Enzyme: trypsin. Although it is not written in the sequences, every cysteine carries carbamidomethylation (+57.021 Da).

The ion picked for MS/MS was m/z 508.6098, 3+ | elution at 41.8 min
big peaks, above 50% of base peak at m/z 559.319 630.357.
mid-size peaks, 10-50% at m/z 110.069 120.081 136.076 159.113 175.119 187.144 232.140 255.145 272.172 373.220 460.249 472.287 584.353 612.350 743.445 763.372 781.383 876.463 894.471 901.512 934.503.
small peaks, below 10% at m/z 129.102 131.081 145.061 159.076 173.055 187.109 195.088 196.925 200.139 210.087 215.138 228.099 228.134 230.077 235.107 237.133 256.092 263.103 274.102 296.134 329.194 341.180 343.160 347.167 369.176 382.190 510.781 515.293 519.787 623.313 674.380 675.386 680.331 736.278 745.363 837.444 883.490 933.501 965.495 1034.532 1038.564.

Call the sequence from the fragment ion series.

The precursor sits at m/z 508.6098 with charge 3+, so the neutral mass is 1522.808 Da.

The y series is read from the C-terminus and starts from water plus a proton (19.018):
y1 175.119: +156.101 = R
y2 272.172: +97.053 = P
y3 373.220: +101.048 = T
y4 472.287: +99.067 = V
y5 559.319: +87.032 = S
y6 630.357: +71.038 = A
y7 743.445: +113.088 = L/I
y9 901.512: +158.067 = a mass that would fit A + S, or G + T
y10 1038.564: +137.052 = H
What is left from the last y ion to MH+: 485.25 = a stretch of undetermined residues

From the N-terminus, the b series, with one proton (1.007) as its origin:
b2 173.055: +172.048 = a mass that would fit D + G
b3 274.102: +101.047 = T
b 623.313: +349.211 = a stretch of undetermined residues
b 680.331: +57.018 = G
b 781.383: +101.052 = T
b 894.471: +113.088 = L/I
b 965.495: +71.024 = A

Given the precursor mass, the b ion at 274.102 and the y ion at 1038.564 break bonds that are 212.16 apart: a mass that would fit L/I + V

What the steps support is (172.048 Da)T(212.16 Da)HGTLASVTPR; they leave the rest open. Any L could be I.

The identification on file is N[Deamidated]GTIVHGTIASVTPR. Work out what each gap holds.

172.048 Da is N[Deamidated]G, whose residues add up to 172.048.
212.16 Da is IV, whose residues add up to 212.152.
Whole peptide: calculated 1522.810 Da, measured 1522.808.

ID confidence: 0.99
Peaks accounted for: y1 (175.119) | y2 (272.172) | y3 (373.220) | y4 (472.287) | y5 (559.319) | y6 (630.357) | y7 (743.445) | y9 (901.512) | y10 (1038.564) | y10(2+) (519.787) | b2 (173.055) | b3 (274.102) | b6 (623.313) | b7 (680.331) | b8 (781.383) | b9 (894.471) | b10 (965.495) | y2-NH3 (255.145) | y4-NH3(2+) (228.134) | y6-H2O (612.350) | y9-H2O (883.490) | y10-H2O(2+) (510.781) | b3-H2O (256.092) | b4-H2O (369.176) | b8-H2O (763.372) | b8-H2O(2+) (382.190) | b9-H2O (876.463) | b11-H2O (1034.532) | a2 (145.061) | int GT-CO (131.081) | int GT (159.076) | int SV-CO (159.113) | int SV (187.109) | int TI-CO (187.144) | int HG (195.088) | int TI (215.138) | int VH (237.133) | int HGT (296.134) | immonium H (110.069)